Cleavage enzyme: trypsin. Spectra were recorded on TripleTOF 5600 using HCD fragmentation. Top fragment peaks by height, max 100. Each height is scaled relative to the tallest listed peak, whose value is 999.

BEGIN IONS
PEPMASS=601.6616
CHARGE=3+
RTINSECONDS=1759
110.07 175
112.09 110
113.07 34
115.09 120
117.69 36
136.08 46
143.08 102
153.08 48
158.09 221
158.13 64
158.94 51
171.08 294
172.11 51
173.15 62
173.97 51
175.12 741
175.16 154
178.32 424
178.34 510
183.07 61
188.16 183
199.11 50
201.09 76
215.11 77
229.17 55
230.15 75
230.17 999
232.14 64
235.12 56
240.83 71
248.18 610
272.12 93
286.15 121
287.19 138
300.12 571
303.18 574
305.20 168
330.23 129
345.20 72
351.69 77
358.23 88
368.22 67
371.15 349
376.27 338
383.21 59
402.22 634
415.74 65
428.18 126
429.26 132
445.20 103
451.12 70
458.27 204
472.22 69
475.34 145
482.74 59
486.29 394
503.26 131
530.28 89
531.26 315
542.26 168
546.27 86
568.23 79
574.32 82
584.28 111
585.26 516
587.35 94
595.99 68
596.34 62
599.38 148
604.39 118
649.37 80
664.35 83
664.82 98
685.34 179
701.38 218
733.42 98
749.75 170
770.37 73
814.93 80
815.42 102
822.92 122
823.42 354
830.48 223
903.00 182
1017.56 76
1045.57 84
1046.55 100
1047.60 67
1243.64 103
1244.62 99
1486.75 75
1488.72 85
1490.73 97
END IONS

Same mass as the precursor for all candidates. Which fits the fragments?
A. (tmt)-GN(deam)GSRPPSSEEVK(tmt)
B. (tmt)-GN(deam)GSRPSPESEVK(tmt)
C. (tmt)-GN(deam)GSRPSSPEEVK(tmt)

(C)
Matched b and y ions per candidate: 10 for A, 9 for B and 12 for C.

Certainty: 99%
Peak labels:
230.17 → whole tag
402.22 → b2
376.27 → y1
830.48 → y5
701.38 → y11++
685.34 → b5-NH3
475.34 → y2
287.19 → b1
604.39 → y3
112.09 → immonium R-NH3
664.82 → b11++
733.42 → y4
546.27 → b4
664.35 → y10-NH3++
351.69 → b5++
415.74 → y5++